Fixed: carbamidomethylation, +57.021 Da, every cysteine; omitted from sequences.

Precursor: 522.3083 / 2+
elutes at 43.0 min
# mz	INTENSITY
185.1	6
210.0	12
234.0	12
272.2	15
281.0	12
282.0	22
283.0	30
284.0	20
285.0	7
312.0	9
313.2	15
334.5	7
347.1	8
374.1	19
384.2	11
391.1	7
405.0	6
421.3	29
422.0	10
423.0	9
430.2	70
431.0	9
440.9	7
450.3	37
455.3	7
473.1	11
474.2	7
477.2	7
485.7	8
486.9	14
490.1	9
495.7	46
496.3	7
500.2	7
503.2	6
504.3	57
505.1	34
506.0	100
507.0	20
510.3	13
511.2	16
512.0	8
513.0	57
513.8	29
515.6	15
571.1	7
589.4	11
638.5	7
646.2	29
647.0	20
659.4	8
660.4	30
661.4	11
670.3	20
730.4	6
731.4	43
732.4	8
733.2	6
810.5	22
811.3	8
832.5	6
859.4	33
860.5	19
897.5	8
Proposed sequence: ALQAAEILSK
Certainty: high, 99%
Could also be: none close
Modified residues: none | Chemical formula: C46H82N12O15 | Explained intensity: 34% | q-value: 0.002
Ions assigned:
185.1  b2
234.0  y2
313.2  b3
347.1  y3
384.2  b4
430.2  y8^2+
455.3  b5
486.9  y9^2+
513.0  parent-H2O^2+
589.4  y5
660.4  y6
661.4  y6 isotope
731.4  y7
732.4  y7 isotope
810.5  b8
811.3  b8 isotope
859.4  y8
860.5  y8 isotope
897.5  b9

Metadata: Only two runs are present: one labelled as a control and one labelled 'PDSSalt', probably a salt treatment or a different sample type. The digest was prepared with trypsin. Fragmented by CID. MS2 resolution: low (0.5 m/z tolerance).